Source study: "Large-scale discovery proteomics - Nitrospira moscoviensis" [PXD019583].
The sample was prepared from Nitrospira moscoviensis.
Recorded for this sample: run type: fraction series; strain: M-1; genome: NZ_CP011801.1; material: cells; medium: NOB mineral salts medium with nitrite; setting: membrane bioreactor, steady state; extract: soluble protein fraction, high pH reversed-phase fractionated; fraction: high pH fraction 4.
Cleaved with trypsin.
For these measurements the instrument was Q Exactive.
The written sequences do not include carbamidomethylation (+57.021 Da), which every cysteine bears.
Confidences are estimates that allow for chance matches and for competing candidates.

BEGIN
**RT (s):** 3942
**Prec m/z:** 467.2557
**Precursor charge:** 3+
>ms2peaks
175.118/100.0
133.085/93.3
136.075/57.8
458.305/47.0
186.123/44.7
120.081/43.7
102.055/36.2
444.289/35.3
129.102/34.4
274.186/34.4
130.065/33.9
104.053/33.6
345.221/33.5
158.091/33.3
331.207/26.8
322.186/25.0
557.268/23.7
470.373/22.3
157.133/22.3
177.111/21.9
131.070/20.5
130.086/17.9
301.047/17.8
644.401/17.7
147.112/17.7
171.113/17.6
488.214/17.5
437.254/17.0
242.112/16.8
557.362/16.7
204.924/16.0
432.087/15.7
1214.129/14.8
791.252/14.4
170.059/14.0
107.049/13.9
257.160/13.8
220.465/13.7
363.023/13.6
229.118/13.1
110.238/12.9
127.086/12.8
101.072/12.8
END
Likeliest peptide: NVGEGAVESVLAVR (90%)
Modified residues: none
Monoisotopic mass: 1398.7467 Da
Matched intensity: 32%
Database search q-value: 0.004
Protein match: DNA polymerase III subunit alpha (dnaE, A0A0K2GC83)
Species: Nitrospira moscoviensis
Precursor neutral mass: 1398.745 Da
Peak assignments: imm E 102.055 | y1-NH3 158.091 | y1 175.118 | a2 186.123 | y2-NH3 257.160 | y2 274.186 | y3 345.221 | y4 458.305 | y5 557.362 | y6 644.401